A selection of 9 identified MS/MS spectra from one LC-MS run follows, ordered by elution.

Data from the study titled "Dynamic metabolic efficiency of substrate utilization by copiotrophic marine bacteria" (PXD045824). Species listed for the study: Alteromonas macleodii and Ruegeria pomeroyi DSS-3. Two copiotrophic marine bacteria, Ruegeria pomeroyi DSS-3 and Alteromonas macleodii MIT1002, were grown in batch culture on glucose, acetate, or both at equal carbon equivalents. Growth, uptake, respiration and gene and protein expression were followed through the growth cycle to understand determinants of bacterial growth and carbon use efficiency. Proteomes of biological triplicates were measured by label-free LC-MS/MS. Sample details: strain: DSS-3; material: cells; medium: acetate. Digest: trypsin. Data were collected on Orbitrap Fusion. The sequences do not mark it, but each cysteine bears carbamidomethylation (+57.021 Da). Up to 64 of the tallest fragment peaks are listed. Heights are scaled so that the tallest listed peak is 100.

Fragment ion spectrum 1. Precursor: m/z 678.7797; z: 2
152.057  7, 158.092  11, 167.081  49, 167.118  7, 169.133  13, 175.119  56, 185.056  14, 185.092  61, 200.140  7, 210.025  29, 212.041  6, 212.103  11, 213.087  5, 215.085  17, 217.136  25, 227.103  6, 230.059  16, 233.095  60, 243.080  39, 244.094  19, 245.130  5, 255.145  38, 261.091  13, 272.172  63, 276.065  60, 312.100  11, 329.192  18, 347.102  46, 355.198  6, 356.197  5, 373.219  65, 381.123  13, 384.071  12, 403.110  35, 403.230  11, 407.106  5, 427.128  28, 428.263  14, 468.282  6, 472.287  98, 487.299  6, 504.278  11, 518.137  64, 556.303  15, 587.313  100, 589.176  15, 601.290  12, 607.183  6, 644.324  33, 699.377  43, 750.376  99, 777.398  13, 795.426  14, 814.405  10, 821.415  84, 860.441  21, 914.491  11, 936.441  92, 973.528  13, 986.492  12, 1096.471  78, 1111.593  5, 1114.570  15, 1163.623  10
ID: EMCDAYDVTPR (99%)
Annotation:
587.313 y(5)
750.376 y(6)
472.287 y(4)
936.441 y(8)
821.415 y(7)
1096.471 y(9)
373.219 y(3)
518.137 b(4)-H2O
272.172 y(2)
276.065 internal CD
233.095 a(2)
175.119 y(1)
347.102 internal CDA
243.080 b(2)-H2O
255.145 y(2)-NH3
403.110 b(3)-H2O
589.176 b(5)-H2O
261.091 b(2)
158.092 y(1)-NH3
607.183 b(5)
407.106 internal MCD

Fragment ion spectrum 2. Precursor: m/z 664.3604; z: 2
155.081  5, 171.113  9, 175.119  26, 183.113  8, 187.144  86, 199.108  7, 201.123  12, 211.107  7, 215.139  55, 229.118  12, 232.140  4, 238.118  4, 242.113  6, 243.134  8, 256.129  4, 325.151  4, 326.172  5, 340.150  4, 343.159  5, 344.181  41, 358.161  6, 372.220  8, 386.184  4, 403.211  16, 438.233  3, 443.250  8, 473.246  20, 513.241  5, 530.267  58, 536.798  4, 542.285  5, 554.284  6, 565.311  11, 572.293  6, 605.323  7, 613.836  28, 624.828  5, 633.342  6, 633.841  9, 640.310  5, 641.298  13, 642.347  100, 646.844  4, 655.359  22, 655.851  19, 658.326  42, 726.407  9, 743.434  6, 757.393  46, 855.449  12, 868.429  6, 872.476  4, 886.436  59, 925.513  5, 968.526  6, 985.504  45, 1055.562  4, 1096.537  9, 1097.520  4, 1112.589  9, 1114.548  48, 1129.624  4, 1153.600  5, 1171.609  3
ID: TPGSIEAIRPMR (99%)
Annotation:
613.836 y(11)++
175.119 y(1)
655.359 precursor-H2O++
655.851 precursor-NH3++
403.211 y(3)
855.449 y(7)-NH3
565.311 y(10)++
1112.589 y(10)-NH3
726.407 y(6)-NH3
171.113 a(2)
372.220 y(6)++
605.323 y(11)-NH3++
199.108 b(2)
743.434 y(6)
968.526 y(8)-NH3
242.113 internal PGS
1153.600 b(11)
542.285 y(4)-NH3
343.159 b(4)
925.513 b(9)
238.118 b(3)-H2O
325.151 b(4)-H2O
536.798 y(9)++
1055.562 y(9)-NH3
256.129 b(3)
872.476 y(7)
386.184 y(3)-NH3
438.233 b(5)-H2O
Another precursor seems to contribute: TLEVEVQGPGSGR/2 at m/z 664.84, with b(2) 215.139, y(2) 232.140, b(3) 344.181, b(4) 443.250, y(5) 473.246, y(6) 530.267, b(5) 572.293, y(7) 658.326, y(8) 757.393, y(9) 886.436, y(10) 985.504, y(11) 1114.548

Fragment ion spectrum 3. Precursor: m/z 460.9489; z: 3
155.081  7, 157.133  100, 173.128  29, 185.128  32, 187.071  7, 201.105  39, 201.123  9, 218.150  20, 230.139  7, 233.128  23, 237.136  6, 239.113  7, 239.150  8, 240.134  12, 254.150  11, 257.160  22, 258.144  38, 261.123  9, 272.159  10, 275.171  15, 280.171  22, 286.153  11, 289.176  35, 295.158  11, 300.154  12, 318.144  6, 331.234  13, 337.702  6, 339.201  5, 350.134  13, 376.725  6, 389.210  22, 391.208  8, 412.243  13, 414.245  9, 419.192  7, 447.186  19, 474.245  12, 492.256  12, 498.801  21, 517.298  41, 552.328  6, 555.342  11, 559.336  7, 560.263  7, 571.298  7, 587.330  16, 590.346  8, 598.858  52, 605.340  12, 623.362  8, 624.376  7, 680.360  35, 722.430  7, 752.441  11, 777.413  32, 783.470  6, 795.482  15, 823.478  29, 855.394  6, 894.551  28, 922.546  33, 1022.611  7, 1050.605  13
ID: ALSIGRPIQAVQK (85%) / ALSIGRPQIAVQK (5%)
These differ by one swap of neighbours.
Annotation (best match):
157.133 a(2)
598.858 y(11)++
258.144 y(2)-NH3
922.546 y(8)-NH3
185.128 b(2)
257.160 y(2)-H2O
498.801 y(9)++
275.171 y(2)
254.150 b(3)-H2O
555.342 y(10)++
272.159 b(3)
414.245 internal SIGR
590.346 y(11)-NH3++
783.470 y(7)
339.201 internal PIQ
Another precursor seems to contribute: GPVHTIPYGEIAK/3 at m/z 461.25, with b(2) 155.081, y(2) 218.150, y(3) 331.234, b(4) 391.208, b(5) 492.256, y(5) 517.298, b(6) 605.340, y(6) 680.360, y(7) 777.413

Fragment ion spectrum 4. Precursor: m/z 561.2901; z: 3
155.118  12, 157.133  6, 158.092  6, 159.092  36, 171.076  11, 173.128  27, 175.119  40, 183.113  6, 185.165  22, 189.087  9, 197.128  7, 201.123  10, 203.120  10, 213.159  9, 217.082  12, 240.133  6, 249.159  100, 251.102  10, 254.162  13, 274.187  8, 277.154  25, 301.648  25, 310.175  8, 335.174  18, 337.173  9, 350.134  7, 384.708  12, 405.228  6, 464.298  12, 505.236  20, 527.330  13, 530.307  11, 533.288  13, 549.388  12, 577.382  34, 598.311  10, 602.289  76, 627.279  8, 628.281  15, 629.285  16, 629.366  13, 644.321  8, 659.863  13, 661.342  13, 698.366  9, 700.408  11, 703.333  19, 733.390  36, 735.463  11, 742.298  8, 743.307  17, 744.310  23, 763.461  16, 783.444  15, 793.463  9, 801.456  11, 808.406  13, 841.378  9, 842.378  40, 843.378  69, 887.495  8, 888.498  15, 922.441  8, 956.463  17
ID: TDPRPILWTPSNER (90%)
Annotation:
602.289 y(5)
175.119 y(1)
159.092 imm W
577.382 internal PRPIL
301.648 y(5)++
505.236 y(4)
703.333 y(6)
763.461 internal PRPILW
464.298 internal PRPI
217.082 b(2)
598.311 y(10)-NH3++
189.087 a(2)
793.463 b(7)
158.092 y(1)-NH3
Another precursor seems to contribute: RVIGQGTAVTAVANAVR/3 at m/z 561.66, with y(2) 274.187, y(5) 530.307, y(7) 700.408, b(8) 783.444, y(8) 801.456

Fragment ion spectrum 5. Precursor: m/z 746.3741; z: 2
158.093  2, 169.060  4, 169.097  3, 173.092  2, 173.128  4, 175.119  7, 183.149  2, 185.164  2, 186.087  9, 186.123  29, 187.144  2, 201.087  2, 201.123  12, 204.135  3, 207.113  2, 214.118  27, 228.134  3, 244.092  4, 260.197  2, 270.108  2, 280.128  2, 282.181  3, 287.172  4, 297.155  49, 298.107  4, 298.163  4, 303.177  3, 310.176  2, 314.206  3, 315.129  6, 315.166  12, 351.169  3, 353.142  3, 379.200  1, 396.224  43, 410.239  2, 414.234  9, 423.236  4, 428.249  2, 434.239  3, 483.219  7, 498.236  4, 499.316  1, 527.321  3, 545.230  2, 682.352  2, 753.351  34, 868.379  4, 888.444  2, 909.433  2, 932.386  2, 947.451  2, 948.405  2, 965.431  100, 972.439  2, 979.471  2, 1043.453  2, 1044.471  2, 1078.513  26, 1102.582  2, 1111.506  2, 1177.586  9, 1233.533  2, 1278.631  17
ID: NVTVIPDGSGEFTR (99%)
Annotation:
965.431 y(9)
297.155 b(3)-H2O
396.224 b(4)-H2O
753.351 y(7)
186.123 a(2)
214.118 b(2)
1078.513 y(10)
1278.631 y(12)
315.166 b(3)
201.123 internal VT
414.234 b(4)
1177.586 y(11)
175.119 y(1)
483.219 y(9)++
287.172 a(3)
868.379 y(8)
173.128 internal VT-CO
423.236 y(3)
527.321 b(5)
314.206 internal TVI
270.108 internal PDG
948.405 y(9)-NH3
158.093 y(1)-NH3

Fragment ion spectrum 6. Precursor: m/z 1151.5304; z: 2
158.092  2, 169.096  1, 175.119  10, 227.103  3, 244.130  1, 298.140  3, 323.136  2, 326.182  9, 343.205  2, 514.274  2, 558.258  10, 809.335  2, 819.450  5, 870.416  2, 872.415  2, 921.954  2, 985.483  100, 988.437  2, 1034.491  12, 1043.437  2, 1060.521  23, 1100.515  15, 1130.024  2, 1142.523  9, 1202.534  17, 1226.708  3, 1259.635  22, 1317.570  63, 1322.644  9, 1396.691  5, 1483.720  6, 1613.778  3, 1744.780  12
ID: ASGDARPGFVEDDPSTWGNPAR (90%)
Annotation:
985.483 y(9)
1317.570 b(13)
1202.534 b(12)
1100.515 y(10)
1744.780 y(16)
175.119 y(1)
558.258 b(6)
326.182 y(3)-NH3
1142.523 precursor-H2O++
514.274 y(5)
870.416 y(8)-H2O
158.092 y(1)-NH3
343.205 y(3)
169.096 internal PA
Another precursor seems to contribute: YAPEASAESHPDLDQAAGFAVR/2 at m/z 1151.53, with y(8) 819.450, b(10) 1043.437, y(12) 1259.635, y(13) 1396.691, y(14) 1483.720

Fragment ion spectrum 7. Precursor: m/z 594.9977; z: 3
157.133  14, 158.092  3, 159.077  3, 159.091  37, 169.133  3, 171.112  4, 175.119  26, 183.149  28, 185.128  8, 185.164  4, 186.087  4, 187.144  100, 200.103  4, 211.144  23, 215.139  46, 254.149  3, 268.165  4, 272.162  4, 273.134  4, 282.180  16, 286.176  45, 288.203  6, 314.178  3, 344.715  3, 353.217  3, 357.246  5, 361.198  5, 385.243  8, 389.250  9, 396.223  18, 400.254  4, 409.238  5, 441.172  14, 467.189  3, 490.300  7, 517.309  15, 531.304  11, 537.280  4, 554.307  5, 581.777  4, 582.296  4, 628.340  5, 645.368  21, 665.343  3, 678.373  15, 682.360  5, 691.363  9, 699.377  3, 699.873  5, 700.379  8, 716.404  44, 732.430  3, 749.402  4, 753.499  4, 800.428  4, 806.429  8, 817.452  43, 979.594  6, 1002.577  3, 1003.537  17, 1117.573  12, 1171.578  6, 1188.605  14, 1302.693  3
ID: TIAVPLANWTAQQTLR (99%)
Annotation:
187.144 a(2)
215.139 b(2)
286.176 b(3)
716.404 y(6)
817.452 y(7)
159.091 imm W
183.149 internal PL-CO
175.119 y(1)
211.144 internal PL
645.368 y(5)
396.223 internal PLAN
1003.537 y(8)
282.180 internal PLA
517.309 y(4)
157.133 internal IA-CO
1188.605 y(10)
1117.573 y(9)
389.250 y(3)
691.363 y(12)-NH3++
185.128 internal IA
385.243 b(4)
288.203 y(2)
1171.578 y(10)-NH3
628.340 y(5)-NH3
699.873 y(12)++
357.246 a(4)
186.087 internal AN
268.165 b(3)-H2O
171.112 internal AV
800.428 y(7)-NH3
200.103 internal AQ
314.178 y(5)-H2O++
699.377 y(6)-NH3
158.092 y(1)-NH3

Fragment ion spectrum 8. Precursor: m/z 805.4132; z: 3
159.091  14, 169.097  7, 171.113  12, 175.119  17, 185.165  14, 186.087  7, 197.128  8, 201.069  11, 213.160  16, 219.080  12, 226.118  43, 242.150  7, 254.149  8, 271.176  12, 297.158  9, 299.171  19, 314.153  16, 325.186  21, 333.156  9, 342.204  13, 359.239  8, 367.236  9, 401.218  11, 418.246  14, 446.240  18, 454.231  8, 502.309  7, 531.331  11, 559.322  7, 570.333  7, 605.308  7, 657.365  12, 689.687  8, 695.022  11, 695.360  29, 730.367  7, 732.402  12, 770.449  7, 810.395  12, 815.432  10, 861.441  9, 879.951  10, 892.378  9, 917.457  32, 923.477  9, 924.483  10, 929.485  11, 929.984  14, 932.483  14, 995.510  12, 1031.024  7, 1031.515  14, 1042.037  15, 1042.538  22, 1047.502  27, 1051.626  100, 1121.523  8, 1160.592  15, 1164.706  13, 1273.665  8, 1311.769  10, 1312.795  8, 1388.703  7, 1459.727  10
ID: MSLPQVEGLADLIDAETEAQRK (99%)
Annotation:
1047.502 y(9)
1042.538 y(19)++ M+1
325.186 internal PQV
314.153 b(3)-H2O
1042.037 y(19)++
1160.592 y(10)
929.984 y(17)++ M+1
932.483 y(8)
342.204 internal DLI
219.080 b(2)
732.402 y(6)
201.069 b(2)-H2O
929.485 y(17)++
695.022 y(19)+++
879.951 y(16)++
815.432 y(15)++
1459.727 y(13)
861.441 y(7)
454.231 internal PQVE
1273.665 y(11)
502.309 y(4)
1388.703 y(12)
242.150 internal GLA
730.367 y(13)++

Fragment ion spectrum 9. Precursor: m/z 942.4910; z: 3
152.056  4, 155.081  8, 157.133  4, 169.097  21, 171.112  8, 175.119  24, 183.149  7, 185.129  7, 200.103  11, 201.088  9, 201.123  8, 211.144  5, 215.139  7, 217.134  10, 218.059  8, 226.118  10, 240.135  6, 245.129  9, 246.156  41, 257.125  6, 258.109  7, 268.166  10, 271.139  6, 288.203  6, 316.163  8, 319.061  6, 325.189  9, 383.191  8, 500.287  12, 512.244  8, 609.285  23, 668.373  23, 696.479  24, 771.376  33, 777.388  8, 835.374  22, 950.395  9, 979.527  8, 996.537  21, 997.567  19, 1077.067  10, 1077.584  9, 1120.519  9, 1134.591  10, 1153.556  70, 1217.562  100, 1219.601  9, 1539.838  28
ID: AQANALVSQLPFAALLPAVDGAAM[Oxidation]GADAR (90%)
Annotation:
1217.562 y(13)
1153.556 y(13)-CH4SO
246.156 y(2)
771.376 y(9)-CH4SO
175.119 y(1)
668.373 b(7)
609.285 y(13)++
835.374 y(9)
996.537 b(10)
169.097 internal PA
500.287 internal PFAAL
200.103 b(2)
268.166 internal PAV
245.129 y(5)++
1120.519 y(12)
950.395 y(10)
316.163 internal PFA
979.527 b(10)-NH3
171.112 internal AV
383.191 internal PAVD
185.129 internal AL
183.149 internal LP-CO
258.109 internal ADA
257.125 internal ANA
271.139 b(3)
211.144 internal LP
157.133 internal AL-CO